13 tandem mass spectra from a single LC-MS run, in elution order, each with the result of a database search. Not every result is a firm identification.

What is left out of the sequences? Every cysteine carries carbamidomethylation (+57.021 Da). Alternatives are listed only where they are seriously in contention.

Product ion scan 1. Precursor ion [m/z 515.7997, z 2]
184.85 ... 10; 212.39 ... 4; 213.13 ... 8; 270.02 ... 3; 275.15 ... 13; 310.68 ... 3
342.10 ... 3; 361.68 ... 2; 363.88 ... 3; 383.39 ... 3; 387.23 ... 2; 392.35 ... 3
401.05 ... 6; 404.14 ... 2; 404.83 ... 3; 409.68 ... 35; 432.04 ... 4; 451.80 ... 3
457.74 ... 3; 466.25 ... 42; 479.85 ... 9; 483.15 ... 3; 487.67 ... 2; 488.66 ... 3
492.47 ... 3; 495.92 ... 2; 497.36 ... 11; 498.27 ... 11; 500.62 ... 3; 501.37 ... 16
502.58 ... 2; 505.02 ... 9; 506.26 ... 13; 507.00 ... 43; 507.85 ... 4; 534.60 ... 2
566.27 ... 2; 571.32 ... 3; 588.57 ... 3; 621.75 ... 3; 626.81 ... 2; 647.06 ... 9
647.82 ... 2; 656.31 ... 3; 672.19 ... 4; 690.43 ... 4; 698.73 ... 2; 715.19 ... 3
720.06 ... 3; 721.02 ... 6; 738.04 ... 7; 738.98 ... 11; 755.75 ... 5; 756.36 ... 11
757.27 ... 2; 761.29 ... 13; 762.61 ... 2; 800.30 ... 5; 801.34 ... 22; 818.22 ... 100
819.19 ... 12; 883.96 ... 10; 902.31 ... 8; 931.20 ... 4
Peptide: VLGNGSVEKK (prob. 0.85)
Modifications: none
From protein: Large ribosomal subunit protein uL15 (rplO, A0A2T5IP64)
Annotation: 213.13 = b2, 270.02 = b3, 275.15 = y2, 387.23 = y3-NH3, 404.14 = y3, 409.68 = y8^2+, 466.25 = y9^2+, 507.00 = precursor-H2O^2+, 756.36 = b8, 757.27 = b8 13C, 761.29 = y7, 800.30 = y8-H2O, 801.34 = y8-NH3, 818.22 = y8, 819.19 = y8 13C

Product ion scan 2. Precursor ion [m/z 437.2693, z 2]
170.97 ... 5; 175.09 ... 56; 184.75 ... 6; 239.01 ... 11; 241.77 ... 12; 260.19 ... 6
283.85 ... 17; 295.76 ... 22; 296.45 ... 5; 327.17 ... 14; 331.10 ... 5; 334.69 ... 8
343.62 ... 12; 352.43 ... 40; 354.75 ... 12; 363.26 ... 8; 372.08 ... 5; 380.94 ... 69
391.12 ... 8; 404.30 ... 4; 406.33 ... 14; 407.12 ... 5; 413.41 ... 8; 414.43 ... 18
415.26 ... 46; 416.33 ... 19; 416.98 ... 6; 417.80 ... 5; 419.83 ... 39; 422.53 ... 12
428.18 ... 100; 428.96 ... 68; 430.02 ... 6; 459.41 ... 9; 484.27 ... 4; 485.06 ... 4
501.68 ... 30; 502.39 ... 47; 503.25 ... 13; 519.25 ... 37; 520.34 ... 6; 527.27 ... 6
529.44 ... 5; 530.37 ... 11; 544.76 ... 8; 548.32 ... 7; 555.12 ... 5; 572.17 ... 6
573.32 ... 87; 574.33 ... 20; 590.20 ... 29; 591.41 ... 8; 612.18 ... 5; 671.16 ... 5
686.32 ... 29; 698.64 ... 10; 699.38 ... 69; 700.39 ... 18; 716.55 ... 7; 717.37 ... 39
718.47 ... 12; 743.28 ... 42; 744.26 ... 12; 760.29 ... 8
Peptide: LGLASTRR (prob. 0.85)
Modifications: none
From protein: Small ribosomal subunit protein uS4 (rpsD, A0A2T5IR70)
Annotation: 170.97 = b2, 175.09 = y1, 260.19 = y4^2+, 295.76 = y5^2+, 327.17 = a4, 331.10 = y2, 352.43 = y6^2+, 380.94 = y7^2+, 428.18 = precursor-H2O^2+, 519.25 = y4, 520.34 = y4 13C, 590.20 = y5, 686.32 = y6-NH3, 699.38 = b7, 700.39 = b7 13C

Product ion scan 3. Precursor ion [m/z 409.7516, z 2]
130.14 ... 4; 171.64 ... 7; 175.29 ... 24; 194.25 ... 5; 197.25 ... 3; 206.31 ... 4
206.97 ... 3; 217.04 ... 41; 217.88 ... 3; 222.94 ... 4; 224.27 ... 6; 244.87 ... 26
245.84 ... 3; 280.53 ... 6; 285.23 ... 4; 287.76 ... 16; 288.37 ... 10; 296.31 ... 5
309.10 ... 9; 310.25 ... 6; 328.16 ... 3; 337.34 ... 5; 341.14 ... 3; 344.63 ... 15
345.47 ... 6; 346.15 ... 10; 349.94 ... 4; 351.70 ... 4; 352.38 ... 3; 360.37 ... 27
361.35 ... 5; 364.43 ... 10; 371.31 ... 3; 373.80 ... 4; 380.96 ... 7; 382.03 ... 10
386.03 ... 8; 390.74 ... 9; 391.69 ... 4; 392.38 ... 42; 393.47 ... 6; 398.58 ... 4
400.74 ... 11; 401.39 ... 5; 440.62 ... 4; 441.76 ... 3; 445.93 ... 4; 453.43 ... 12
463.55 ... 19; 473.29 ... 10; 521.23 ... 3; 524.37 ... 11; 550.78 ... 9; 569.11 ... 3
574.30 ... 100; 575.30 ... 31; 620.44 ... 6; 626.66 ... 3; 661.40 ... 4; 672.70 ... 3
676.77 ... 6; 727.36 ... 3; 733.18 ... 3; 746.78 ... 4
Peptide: unassigned

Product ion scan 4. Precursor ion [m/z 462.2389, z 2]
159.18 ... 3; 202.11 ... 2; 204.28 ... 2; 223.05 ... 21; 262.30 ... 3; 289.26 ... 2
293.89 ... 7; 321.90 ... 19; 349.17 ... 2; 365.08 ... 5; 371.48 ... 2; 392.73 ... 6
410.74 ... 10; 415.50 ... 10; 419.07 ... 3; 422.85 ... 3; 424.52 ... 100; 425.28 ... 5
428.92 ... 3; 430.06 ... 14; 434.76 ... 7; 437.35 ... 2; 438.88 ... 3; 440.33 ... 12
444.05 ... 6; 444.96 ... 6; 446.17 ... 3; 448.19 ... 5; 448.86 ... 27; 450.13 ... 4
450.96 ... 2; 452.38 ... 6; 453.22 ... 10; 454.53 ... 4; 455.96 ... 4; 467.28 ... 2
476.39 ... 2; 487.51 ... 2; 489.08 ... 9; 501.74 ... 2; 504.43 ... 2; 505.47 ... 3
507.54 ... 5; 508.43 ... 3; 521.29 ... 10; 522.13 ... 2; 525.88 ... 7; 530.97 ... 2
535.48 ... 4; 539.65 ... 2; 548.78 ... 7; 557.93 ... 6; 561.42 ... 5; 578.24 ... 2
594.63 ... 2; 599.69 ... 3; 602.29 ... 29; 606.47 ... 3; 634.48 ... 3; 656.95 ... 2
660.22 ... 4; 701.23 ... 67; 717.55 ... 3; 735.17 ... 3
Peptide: KCSIIVM[+15.9949]G (prob. 0.75)
Annotation: 223.05 = y2, 321.90 = y3, 424.52 = b7^2+, 453.22 = precursor-H2O^2+, 489.08 = b4, 602.29 = b5, 701.23 = b6

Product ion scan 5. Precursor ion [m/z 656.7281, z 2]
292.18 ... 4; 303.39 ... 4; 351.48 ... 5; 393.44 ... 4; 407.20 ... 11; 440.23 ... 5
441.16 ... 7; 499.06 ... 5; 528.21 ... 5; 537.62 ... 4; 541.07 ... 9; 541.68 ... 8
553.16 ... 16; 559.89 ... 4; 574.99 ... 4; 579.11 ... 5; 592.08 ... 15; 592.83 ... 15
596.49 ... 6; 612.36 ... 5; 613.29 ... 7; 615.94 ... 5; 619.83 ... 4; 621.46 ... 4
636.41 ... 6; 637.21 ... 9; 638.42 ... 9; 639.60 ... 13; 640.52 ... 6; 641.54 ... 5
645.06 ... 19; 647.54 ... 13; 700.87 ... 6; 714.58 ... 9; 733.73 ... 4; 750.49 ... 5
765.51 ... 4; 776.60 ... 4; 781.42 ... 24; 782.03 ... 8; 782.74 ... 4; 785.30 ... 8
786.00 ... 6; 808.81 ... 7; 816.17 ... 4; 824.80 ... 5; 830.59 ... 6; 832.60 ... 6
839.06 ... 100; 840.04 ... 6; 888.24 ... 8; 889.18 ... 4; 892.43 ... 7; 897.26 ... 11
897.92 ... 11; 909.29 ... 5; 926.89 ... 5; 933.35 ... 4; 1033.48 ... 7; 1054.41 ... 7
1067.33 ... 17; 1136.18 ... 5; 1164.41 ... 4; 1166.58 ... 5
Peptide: not identified

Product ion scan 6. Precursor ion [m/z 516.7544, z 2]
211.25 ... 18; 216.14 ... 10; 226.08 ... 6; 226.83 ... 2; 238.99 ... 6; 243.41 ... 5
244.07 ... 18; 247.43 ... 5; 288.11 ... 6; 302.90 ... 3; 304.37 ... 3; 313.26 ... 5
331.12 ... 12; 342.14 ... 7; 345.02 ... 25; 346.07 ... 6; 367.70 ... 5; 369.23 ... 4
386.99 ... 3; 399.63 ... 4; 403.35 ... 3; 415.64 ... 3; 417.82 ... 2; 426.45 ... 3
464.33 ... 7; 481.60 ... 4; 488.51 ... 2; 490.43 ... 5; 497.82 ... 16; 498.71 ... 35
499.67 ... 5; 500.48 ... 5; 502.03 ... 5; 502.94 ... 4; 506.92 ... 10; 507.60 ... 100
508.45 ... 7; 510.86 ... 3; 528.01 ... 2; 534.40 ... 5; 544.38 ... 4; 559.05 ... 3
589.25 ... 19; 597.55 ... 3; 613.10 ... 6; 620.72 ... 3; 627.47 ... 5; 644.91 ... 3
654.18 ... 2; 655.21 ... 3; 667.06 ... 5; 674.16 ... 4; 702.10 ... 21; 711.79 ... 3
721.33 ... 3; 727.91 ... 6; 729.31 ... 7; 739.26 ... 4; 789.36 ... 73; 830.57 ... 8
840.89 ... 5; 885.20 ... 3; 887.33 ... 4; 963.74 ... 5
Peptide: AMKM[+15.9949]HSSPK (prob. 0.60)
Annotation: 226.08 = y2-H2O, 244.07 = y2, 331.12 = b3 or y3, 507.60 = precursor-H2O^2+, 702.10 = b6 or y6, 789.36 = b7

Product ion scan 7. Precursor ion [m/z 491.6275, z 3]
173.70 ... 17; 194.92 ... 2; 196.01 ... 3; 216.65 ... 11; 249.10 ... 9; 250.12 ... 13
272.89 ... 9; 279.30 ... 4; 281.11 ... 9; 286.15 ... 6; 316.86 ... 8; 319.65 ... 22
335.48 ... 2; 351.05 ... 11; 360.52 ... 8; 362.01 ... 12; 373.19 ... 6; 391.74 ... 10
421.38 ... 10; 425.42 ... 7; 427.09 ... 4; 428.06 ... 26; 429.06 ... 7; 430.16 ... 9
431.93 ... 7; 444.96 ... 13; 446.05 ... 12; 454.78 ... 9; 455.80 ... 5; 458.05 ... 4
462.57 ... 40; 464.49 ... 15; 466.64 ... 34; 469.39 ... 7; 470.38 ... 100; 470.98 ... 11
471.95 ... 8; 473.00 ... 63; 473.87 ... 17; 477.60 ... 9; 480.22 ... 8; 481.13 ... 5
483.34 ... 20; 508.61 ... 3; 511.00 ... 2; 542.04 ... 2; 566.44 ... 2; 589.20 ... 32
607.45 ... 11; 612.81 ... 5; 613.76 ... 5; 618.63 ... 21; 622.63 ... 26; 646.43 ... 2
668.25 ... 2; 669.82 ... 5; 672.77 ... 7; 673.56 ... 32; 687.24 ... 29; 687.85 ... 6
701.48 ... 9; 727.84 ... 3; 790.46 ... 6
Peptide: no confident match

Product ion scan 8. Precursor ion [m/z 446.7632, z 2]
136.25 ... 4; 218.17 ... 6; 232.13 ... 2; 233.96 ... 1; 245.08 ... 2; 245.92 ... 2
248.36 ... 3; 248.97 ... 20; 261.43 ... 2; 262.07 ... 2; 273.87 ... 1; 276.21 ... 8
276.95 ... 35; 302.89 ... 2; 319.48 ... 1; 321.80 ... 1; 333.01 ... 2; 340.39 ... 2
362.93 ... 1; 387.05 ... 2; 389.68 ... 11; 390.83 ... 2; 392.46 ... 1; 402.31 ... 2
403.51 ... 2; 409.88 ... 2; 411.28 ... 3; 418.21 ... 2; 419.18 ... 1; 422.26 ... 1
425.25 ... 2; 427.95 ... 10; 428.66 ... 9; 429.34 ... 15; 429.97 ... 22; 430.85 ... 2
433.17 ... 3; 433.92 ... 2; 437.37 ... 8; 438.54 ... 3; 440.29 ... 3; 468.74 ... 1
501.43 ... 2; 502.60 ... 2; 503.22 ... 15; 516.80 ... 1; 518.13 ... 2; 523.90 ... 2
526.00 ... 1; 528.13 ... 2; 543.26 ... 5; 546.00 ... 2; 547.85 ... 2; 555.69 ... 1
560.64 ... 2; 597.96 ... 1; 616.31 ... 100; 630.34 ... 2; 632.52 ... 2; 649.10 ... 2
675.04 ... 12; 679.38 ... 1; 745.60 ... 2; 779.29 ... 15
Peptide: IYLGLDAK (prob. 0.60)
Annotation: 218.17 = y2, 248.97 = a2, 276.95 = b2, 429.34 = b4-H2O or y4-NH3, 503.22 = y5, 616.31 = y6, 675.04 = b6, 779.29 = y7

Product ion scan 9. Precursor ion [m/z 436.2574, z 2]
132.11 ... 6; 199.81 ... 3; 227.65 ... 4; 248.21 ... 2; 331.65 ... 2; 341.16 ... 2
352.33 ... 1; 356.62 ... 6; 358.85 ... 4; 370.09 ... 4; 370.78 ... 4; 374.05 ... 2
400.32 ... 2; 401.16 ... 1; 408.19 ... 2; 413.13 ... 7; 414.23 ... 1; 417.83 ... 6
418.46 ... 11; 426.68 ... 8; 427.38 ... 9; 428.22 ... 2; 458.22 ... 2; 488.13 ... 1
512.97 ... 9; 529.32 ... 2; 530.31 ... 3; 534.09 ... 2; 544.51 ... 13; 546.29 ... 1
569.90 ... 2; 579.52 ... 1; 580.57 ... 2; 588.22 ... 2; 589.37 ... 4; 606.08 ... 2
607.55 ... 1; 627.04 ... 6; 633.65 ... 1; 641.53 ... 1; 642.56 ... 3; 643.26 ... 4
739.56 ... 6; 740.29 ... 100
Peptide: YHIVGGIL (prob. 0.65)
Annotation: 358.85 = y4, 512.97 = b4, 569.90 = b5, 627.04 = b6, 740.29 = b7

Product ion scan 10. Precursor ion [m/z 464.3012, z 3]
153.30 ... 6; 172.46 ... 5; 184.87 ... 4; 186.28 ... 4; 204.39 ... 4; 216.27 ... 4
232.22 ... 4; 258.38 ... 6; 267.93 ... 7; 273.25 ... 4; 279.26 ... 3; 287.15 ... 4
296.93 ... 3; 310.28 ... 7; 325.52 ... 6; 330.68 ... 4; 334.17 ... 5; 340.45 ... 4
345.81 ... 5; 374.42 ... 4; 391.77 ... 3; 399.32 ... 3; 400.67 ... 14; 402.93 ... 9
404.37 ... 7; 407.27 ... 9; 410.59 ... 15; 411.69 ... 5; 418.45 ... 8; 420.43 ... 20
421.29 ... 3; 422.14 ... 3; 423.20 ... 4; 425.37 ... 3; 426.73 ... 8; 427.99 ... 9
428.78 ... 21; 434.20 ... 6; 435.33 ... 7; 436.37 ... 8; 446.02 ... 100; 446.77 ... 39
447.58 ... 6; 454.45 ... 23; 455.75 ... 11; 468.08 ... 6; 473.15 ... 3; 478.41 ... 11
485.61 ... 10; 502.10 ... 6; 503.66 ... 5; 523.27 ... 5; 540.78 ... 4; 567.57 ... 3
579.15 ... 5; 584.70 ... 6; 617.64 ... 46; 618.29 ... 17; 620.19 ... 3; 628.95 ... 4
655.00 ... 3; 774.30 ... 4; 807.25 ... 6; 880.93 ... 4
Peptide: not identified

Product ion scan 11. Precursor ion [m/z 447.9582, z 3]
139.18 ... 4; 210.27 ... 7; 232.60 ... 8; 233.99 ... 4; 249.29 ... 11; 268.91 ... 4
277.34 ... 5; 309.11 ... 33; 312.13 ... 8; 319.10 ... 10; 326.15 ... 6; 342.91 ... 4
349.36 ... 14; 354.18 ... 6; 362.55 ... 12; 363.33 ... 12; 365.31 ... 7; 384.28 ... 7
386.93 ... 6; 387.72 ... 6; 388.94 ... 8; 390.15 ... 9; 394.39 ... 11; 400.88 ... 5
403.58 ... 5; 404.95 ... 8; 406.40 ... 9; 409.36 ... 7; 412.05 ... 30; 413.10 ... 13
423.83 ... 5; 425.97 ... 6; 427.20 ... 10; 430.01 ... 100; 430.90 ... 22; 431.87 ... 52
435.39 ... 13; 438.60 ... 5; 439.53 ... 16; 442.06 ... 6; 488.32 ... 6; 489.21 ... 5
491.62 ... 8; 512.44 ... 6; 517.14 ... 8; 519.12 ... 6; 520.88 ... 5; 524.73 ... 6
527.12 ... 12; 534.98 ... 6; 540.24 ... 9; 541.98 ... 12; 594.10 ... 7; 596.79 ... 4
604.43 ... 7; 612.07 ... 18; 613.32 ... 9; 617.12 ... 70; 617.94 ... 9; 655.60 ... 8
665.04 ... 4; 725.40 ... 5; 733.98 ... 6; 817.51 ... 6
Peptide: IKGLISIPM[+15.9949]IIK (prob. 0.50)
Annotation: 309.11 = y5^2+, 363.33 = b7^2+, 412.05 = b4, 541.98 = b10^2+ or y10-H2O^2+, 612.07 = b6, 617.12 = y5, 617.94 = y5 13C, 725.40 = b7

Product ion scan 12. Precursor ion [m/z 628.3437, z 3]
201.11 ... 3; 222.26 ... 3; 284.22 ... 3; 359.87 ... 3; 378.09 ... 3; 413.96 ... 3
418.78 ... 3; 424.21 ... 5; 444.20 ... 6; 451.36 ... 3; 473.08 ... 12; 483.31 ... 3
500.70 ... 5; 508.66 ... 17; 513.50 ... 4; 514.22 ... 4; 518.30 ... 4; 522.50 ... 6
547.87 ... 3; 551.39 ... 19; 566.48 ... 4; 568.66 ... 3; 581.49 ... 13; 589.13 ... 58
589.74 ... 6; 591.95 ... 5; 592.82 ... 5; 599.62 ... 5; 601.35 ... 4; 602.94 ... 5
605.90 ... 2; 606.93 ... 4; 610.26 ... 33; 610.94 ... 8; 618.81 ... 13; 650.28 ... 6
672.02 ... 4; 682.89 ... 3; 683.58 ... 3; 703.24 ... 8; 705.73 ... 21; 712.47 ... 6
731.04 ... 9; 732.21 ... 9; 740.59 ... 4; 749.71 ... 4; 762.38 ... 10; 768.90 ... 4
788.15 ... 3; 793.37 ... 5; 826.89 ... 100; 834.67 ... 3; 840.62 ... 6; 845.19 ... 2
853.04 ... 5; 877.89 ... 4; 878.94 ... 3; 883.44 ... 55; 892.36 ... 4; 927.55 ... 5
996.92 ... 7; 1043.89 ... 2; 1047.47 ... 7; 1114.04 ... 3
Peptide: TEPRRGDAAPM[+15.9949]VIIELV (prob. 0.30)
Annotation: 473.08 = y4, 508.66 = b14^3+, 705.73 = b13^2+, 762.38 = b14^2+, 826.89 = b15^2+ or y15^2+, 883.44 = b8 or b16^2+

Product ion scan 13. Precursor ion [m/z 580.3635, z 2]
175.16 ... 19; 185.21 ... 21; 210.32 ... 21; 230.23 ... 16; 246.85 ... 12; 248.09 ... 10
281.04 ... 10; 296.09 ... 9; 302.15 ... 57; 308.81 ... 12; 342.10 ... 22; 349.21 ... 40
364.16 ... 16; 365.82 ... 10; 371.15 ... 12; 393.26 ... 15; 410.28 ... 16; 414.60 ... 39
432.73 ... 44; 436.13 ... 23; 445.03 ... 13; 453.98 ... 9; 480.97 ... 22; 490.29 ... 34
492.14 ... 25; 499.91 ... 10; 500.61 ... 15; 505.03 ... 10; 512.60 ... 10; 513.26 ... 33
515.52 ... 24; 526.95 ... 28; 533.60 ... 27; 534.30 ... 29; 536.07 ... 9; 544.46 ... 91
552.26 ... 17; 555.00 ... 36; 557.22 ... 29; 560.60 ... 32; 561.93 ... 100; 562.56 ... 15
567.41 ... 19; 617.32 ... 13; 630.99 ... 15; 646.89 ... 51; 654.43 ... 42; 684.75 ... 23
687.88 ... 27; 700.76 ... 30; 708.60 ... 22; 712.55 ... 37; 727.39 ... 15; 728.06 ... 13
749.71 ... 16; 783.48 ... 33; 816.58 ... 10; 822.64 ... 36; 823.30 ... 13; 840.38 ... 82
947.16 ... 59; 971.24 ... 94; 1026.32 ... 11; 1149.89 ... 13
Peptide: VLKTALTLMGL (prob. 0.70)
Annotation: 513.26 = b5, 534.30 = y5, 646.89 = y6, 727.39 = b7, 823.30 = b8-NH3, 840.38 = b8, 947.16 = y9, 971.24 = b9

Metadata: This sample is of Trichococcus patagoniensis origin. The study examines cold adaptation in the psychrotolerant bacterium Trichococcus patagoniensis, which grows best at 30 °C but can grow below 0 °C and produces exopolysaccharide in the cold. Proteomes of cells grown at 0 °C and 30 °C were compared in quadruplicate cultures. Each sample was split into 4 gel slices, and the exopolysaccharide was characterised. The sample: strain: DSM 18806T; material: cells; treatment: growth at 0 °C; extract: French press lysate, in-gel tryptic digest; fraction: gel slice d. Digested with trypsin. Fragmentation was carried out by CID, with LTQ Orbitrap as the instrument. Fragment masses are of low resolution, good to about 0.5 m/z.